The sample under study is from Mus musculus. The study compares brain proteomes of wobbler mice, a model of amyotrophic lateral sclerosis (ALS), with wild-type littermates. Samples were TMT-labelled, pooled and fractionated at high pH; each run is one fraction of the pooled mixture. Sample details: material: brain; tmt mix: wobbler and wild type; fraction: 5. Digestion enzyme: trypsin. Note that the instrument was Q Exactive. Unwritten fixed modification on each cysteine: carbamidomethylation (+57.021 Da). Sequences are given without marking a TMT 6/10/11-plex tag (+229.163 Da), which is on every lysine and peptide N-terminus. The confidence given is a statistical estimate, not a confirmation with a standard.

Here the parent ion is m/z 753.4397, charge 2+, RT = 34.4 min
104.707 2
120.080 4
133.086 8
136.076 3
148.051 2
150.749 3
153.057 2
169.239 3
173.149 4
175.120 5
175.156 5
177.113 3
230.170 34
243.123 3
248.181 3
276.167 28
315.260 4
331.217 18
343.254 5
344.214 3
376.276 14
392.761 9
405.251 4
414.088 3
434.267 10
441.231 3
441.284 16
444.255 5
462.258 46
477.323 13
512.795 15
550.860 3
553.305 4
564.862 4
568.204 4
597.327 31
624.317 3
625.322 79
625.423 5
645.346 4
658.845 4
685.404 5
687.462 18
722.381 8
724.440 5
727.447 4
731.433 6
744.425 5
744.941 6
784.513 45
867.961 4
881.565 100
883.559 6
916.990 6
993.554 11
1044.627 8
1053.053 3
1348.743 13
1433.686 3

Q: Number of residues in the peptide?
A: 9 residues.

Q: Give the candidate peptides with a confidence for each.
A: TMYPPPITK (prob. 99%)

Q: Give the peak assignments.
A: 881.565 = y6; 625.322 = b3; 462.258 = b2; 784.513 = y5; 230.170 = tag ion; 597.327 = a3; 687.462 = y4; 331.217 = b1; 441.284 = y6²⁺; 376.276 = y1; 477.323 = y2; 434.267 = a2; 392.761 = y5²⁺; 1044.627 = y7; 722.381 = b4; 405.251 = int(PPPI); 136.076 = imm. Y